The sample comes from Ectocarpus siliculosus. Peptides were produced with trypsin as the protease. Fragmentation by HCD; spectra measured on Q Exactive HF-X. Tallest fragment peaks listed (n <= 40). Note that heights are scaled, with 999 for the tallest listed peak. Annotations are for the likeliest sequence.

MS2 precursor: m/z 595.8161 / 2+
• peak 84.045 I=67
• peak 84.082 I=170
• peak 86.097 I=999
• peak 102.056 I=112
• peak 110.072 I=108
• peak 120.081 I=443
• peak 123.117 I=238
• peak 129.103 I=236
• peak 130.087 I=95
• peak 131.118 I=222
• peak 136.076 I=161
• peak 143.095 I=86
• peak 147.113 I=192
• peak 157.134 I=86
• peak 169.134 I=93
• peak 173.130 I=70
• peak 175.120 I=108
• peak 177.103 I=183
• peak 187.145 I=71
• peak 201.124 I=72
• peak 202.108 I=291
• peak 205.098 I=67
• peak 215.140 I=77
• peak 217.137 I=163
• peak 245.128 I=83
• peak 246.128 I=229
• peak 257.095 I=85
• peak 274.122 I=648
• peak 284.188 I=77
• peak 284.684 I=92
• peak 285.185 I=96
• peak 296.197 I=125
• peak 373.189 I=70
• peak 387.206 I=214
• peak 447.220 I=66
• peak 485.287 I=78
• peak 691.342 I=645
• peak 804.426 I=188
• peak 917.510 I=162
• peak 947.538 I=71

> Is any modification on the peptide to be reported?
Affirmative: carbamidomethylation on C2.

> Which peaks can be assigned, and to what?
  84.045 imm. Q-NH3
  84.082 imm. K-NH3
  86.097 imm. L/I
  120.081 imm. F
  129.103 y1-H2O+
  130.087 y1-NH3+
  147.113 y1+
  245.128 PF internal
  246.128 a2+
  274.122 b2+
  373.189 PFQ internal
  387.206 b3+
  447.220 y4+
  691.342 y6+
  804.426 y7+
  917.510 y8+

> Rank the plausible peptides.
IC(cam)IIPFQGDK - 99%

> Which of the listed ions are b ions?
b2 and b3.

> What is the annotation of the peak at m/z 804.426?
m/z 804.426 = y7+; the last 7 residues (IPFQGDK), charge 1+.

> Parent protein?
Mg-protoporphyrin IX chelatase (CHLD, D7G476), residues 537 to 546.

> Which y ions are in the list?
y1, y4, y6, y7 and y8.